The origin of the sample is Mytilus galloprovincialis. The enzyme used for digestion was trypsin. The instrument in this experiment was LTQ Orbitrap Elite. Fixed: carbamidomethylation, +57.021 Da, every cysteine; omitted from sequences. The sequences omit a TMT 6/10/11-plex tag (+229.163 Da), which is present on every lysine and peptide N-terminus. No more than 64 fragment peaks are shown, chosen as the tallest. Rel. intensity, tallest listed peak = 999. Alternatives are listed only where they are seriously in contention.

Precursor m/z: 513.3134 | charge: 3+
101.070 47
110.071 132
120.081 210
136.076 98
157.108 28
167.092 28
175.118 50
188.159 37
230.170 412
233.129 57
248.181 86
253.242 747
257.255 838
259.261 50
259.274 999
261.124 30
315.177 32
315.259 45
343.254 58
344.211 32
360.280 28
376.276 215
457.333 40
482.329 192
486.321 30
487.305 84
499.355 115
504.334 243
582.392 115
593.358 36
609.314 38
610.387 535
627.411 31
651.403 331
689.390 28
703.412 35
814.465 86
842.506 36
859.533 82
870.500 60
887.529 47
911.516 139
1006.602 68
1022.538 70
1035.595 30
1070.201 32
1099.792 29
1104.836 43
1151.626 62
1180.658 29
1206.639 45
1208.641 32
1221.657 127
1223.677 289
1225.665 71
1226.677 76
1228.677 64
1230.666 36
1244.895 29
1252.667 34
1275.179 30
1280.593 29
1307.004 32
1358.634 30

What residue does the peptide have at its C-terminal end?
The residue is lysine (K).

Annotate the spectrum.
y1	376.276
y2	504.334
y3	651.403
y4	814.465
y5	911.516
b1	343.254
b2	499.355
b3	627.411
b5	887.529
y2-H2O	486.321
y2-NH3	487.305
b2-NH3	482.329
b3-NH3	610.387
b5-NH3	870.500
a1	315.259
a5	859.533
immonium Q	101.070
immonium F	120.081
immonium Y	136.076
tag ion	230.170

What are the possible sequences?
LRQPYFQK
Probability: 0.99

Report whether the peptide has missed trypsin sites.
1, after R2.

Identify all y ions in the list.
y1, y2, y3, y4 and y5.